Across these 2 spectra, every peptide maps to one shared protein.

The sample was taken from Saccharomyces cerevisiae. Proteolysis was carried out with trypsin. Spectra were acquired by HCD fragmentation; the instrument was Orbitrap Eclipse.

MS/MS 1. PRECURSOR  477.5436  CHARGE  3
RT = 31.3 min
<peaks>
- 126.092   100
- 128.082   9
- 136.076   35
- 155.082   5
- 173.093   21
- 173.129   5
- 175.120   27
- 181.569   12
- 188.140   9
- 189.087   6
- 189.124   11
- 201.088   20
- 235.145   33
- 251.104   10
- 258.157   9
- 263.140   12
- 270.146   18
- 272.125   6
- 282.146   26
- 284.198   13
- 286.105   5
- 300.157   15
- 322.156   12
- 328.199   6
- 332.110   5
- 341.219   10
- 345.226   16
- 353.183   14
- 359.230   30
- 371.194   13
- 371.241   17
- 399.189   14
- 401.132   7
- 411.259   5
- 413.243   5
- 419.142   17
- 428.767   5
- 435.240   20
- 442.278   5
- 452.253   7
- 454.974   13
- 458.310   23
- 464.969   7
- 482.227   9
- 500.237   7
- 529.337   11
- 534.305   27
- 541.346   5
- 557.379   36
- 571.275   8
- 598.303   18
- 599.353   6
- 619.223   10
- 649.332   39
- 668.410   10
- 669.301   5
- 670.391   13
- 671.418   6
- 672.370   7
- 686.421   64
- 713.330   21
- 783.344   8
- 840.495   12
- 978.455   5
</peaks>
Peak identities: {"immonium Y": 136.08, "a2": 173.09, "y1": 175.12, "b2": 201.09, "y2-CH4SO": 258.16, "y2": 322.16, "y3-CH4SO": 371.24, "y3": 435.24, "y4-CH4SO": 534.31, "y4": 598.30, "b6": 619.22, "y5-CH4SO": 649.33, "y5": 713.33, "y8-CH4SO": 978.46}
What it could be:
* AESTDDVDYIM(ox)R: almost certain

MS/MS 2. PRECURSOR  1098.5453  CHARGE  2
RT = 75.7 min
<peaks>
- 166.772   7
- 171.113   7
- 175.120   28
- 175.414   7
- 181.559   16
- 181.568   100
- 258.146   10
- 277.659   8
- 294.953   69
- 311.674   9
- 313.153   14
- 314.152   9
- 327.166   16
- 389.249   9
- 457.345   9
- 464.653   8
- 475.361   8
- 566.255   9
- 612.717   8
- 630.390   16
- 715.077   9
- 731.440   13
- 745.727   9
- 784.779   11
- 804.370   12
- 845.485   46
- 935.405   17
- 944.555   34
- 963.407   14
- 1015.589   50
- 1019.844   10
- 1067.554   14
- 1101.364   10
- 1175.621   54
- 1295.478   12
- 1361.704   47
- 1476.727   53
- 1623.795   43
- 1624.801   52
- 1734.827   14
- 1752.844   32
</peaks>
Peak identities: {"b2": 171.11, "y1": 175.12, "b3": 258.15, "b4-H2O": 327.17, "y3": 389.25, "y5": 630.39, "y6": 731.44, "y7": 845.49, "y8": 944.56, "y9": 1015.59, "y10": 1175.62, "y11": 1361.70, "y12": 1476.73, "y13": 1623.80, "y13 iso1": 1624.80, "y14-H2O": 1734.83, "y14": 1752.84}
What it could be:
* IGSSVEFDWC(cam)AVNTAK(ac)TLR: almost certain

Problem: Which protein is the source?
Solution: Carbamoyl phosphate synthase arginine-specific large chain (CPA2, P03965).

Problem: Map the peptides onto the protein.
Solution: IGSSVEFDWCAVNTAKTLR (591-609), AESTDDVDYIMR (1049-1060).

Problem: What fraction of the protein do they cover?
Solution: Sequence coverage: 31/1118 residues, 3%.